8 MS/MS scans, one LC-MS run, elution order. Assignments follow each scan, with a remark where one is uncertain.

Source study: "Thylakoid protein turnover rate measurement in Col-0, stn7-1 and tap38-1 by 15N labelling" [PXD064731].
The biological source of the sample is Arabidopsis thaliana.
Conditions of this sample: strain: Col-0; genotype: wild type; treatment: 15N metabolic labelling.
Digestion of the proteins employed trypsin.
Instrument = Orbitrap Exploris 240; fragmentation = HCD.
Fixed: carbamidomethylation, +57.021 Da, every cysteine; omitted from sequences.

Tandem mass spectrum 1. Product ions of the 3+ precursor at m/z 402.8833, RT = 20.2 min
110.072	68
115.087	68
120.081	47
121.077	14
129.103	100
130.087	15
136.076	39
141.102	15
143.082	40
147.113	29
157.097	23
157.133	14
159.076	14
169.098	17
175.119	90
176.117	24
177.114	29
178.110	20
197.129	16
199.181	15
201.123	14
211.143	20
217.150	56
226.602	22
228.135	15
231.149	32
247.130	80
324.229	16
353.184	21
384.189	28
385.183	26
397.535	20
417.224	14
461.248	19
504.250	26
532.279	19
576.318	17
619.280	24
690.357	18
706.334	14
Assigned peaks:
ion	m/z
y1	175.119
y8 2+	461.248
y10 2+	532.279
b2	143.082
a2	115.087
imm. F	120.081
Sequence: AAAAGFEKGIDR selected as M+1 [doubtful]

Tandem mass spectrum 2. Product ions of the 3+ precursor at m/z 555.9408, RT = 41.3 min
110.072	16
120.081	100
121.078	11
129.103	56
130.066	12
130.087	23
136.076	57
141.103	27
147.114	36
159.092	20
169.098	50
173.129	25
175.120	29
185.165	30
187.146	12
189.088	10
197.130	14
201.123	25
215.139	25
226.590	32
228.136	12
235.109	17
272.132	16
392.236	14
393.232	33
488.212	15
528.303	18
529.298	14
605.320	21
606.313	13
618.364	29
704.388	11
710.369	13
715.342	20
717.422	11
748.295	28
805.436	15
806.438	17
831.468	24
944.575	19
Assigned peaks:
ion	m/z
y1	147.114
y5	605.320
y6	704.388
y7	805.436
b2	272.132
b4	488.212
b6	748.295
y1-H2O	129.103
y1-NH3	130.087
y2-NH3 2+	130.066
Sequence: RN[Deamidated]DTMELTVTDIEK [fairly confident]
Theoretical neutral mass: 1664.7927 Da

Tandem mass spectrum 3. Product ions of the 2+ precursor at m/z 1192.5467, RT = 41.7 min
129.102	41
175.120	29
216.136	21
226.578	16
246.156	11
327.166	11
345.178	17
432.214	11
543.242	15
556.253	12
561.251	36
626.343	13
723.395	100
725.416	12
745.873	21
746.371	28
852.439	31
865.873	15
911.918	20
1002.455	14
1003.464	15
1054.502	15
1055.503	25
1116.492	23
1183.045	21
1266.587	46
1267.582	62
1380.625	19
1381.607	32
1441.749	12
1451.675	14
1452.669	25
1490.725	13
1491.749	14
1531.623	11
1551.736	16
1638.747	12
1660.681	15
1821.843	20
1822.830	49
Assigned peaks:
ion	m/z
y1	175.120
y2	246.156
y5	626.343
y6	723.395
y7	852.439
y9	1054.502
y11	1266.587
y12	1381.607
y13	1452.669
y14	1638.747
y16	1822.830
y16 2+	911.918
b2	216.136
b3	345.178
b4	432.214
b5	561.251
b9	1002.455
b14	1531.623
b15	1660.681
b3-H2O	327.166
b5-H2O	543.242
precursor-H2O 2+	1183.045
b9 13C	1003.464
y9 13C	1055.503
y11 13C	1267.582
Sequence: SKESEPSWAN[Deamidated]PDSDEPPPWAR selected as M+1 [leaning]; SKESEPSWANPDSDEPPPWAR selected as M+2 [doubtful]
A deamidated peptide is hard to tell from a heavier isotope of the unmodified one.

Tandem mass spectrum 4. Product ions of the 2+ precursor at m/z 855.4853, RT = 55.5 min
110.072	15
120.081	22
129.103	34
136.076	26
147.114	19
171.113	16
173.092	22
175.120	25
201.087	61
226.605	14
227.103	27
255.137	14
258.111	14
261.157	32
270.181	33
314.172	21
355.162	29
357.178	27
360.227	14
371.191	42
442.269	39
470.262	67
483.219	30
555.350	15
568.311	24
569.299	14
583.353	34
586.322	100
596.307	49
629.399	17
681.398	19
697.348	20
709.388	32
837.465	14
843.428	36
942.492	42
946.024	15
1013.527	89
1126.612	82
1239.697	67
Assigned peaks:
ion	m/z
y1	147.114
y2	261.157
y3	360.227
y5	586.322
y7	843.428
y8	942.492
y9	1013.527
y10	1126.612
y11	1239.697
b2	201.087
b3	314.172
b4	371.191
b5	470.262
b6	583.353
y1-H2O	129.103
y5-H2O	568.311
y5-NH3	569.299
y6-NH3	697.348
a2	173.092
a5	442.269
a6	555.350
internal LG	171.113
internal PE	227.103
internal EQ	258.111
internal LGV	270.181
internal EQP	355.162
internal VEQ	357.178
Sequence: AELGVIIAVEQPEVNK selected as M+1 [confident]
Theoretical neutral mass: 1707.9407 Da

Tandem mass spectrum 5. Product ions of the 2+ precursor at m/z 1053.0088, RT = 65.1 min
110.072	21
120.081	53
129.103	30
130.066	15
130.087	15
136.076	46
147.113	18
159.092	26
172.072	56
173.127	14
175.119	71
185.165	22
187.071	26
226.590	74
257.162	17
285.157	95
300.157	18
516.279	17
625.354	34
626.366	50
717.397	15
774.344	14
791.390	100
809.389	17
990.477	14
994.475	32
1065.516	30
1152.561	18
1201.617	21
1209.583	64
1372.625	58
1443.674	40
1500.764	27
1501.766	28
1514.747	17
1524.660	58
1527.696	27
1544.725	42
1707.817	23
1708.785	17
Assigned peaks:
ion	m/z
y1	175.119
y6	809.389
y8	994.475
y9	1065.516
y10	1152.561
y11	1209.583
y12	1372.625
y13	1443.674
y14	1544.725
b2	172.072
b3	285.157
y6-H2O	791.390
y14-NH3	1527.696
a3	257.162
imm. F	120.081
imm. Y	136.076
imm. W	159.092
Sequence: GNLLYTAYGSAGQW[Oxidation]GLFDR [leaning]

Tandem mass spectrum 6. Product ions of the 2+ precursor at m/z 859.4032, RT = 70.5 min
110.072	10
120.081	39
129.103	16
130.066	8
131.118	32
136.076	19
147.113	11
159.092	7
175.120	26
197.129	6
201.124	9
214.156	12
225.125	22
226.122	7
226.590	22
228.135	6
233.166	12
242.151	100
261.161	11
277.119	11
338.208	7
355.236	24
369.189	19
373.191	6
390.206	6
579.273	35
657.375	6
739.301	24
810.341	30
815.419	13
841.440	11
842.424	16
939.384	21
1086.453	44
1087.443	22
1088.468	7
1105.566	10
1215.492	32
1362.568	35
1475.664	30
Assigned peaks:
ion	m/z
y1	175.120
y4	579.273
y5	739.301
y6	810.341
y7	939.384
y8	1086.453
y9	1215.492
y10	1362.568
b2	242.151
b3	355.236
b2-NH3	225.125
b3-NH3	338.208
a2	214.156
internal LF-CO	233.166
internal LF	261.161
internal FE	277.119
internal LFE	390.206
imm. F	120.081
Sequence: LQLFEFEACPFCR selected as M+1 [confident]
Theoretical neutral mass: 1715.7800 Da

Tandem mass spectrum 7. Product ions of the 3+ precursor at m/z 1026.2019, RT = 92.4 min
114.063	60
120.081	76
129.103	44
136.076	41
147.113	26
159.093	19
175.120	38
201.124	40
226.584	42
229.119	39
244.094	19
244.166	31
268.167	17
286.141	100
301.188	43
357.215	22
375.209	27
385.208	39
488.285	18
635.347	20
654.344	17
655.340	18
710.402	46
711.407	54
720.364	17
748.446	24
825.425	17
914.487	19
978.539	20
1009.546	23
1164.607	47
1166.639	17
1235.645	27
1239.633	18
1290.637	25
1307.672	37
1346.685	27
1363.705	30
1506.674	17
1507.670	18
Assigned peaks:
ion	m/z
y1	147.113
y2	244.166
y13	1506.674
b2	229.119
b3	286.141
b4	385.208
y1-H2O	129.103
a2	201.124
a4	357.215
imm. Y	136.076
y13 13C	1507.670
Sequence: DLGVLTSSTSLLVALVSNNHEAYSSCLPK selected as M+1 [doubtful]; DLGVLTSSTSLLVALVSN[Deamidated]NHEAYSSCLPK [doubtful]; DLGVLTSSTSLLVALVSNN[Deamidated]HEAYSSCLPK [doubtful]
A deamidated peptide is hard to tell from a heavier isotope of the unmodified one.

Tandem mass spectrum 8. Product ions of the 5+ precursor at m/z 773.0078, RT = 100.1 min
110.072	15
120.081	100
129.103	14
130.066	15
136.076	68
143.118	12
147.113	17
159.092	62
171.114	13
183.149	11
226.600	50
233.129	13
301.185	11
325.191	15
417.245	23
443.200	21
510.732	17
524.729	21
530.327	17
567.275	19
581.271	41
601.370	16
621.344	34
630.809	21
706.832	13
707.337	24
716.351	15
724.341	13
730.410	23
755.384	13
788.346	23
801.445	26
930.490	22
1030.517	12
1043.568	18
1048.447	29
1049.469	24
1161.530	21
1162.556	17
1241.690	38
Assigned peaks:
ion	m/z
y1	147.113
y4	417.245
y5	530.327
y6	601.370
y6 2+	301.185
y7	730.410
y8	801.445
y9	930.490
y10	1043.568
y12	1241.690
y12 2+	621.344
b7	788.346
b8 2+	443.200
b9	1048.447
b9 2+	524.729
b10	1161.530
b10 2+	581.271
b11 2+	630.809
y1-H2O	129.103
b7-CH4SO	724.341
b19-NH3 2+	1030.517
imm. Y	136.076
imm. W	159.092
Sequence: RPASNM[Oxidation]DPYIVTSLLAETTLLWEPTLEAEALAAQK selected as M+2 [fairly confident]
Theoretical neutral mass: 3857.9761 Da